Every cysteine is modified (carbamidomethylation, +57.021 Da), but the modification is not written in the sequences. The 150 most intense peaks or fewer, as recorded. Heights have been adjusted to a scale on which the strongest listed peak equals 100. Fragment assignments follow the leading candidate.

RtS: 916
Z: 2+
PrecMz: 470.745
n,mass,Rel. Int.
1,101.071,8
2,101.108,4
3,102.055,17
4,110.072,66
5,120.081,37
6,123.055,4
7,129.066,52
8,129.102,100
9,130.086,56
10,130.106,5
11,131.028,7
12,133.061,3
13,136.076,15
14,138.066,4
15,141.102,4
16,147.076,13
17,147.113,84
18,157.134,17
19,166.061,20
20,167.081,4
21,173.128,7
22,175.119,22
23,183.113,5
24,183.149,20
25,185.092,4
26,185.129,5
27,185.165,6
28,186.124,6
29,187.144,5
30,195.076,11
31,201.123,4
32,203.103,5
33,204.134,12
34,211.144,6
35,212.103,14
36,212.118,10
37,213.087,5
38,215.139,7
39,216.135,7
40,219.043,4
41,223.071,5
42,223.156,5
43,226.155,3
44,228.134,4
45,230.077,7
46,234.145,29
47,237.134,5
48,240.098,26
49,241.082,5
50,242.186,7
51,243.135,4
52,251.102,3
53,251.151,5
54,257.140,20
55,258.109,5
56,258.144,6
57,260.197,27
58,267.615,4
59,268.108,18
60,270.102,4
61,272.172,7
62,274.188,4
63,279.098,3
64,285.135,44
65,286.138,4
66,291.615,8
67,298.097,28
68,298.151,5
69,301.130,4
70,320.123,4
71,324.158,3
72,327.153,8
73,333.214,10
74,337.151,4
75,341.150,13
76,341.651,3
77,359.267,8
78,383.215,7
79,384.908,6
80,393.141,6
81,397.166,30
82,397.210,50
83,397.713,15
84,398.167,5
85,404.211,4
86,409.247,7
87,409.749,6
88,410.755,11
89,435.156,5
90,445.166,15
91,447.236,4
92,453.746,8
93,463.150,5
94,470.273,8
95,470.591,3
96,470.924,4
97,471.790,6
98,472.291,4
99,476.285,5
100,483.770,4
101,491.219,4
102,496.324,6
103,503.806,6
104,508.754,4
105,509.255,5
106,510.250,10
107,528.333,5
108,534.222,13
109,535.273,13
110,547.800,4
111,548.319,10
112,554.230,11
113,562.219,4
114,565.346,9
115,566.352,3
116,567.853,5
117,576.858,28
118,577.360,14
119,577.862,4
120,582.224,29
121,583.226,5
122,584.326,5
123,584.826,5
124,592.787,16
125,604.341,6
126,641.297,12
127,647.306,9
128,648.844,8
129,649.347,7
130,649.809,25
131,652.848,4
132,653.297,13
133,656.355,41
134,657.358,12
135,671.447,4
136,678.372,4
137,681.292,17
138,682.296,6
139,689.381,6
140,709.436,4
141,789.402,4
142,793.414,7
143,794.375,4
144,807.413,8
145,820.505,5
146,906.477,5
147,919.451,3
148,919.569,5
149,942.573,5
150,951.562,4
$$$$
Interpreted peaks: 147.113 y1 +K; 260.197 y2 +L; 359.267 y3 +V; 496.324 y4 +H; 656.355 y5 +C; 793.414 y6 +H; 397.210 y6 2+; 285.135 b2 +FH; 445.166 b3 +C; 582.224 b4 +H; 291.615 b4 2+; 681.292 b5 +V; 341.150 b5 2+; 794.375 b6 +L; 129.102 y1-H2O; 130.086 y1-NH3; 242.186 y2-H2O; 257.140 a2; 554.230 a4; 653.297 a5; 397.166 internal CHV; 435.156 internal HCH; 510.250 internal CHVL; 534.222 internal HCHV; 101.108 immonium K; 110.072 immonium H; 120.081 immonium F; 130.106 y1-H2O isotope; 258.144 a2 isotope; 286.138 b2 isotope; 341.651 b5 2+ isotope; 397.713 y6 2+ isotope; 398.167 internal CHV isotope; 583.226 b4 isotope; 657.358 y5 isotope; 682.296 b5 isotope
Ranking:
  FHCHVLK, very high, 99%
Molecular formula: C43H65N13O9S
Bonds covered: 6 of 6
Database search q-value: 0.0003
Neutral mass: 939.475 Da
Stretches of unproven order: none

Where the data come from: Enzymatic digestion was performed using trypsin. The peptides were measured on Q Exactive HF-X.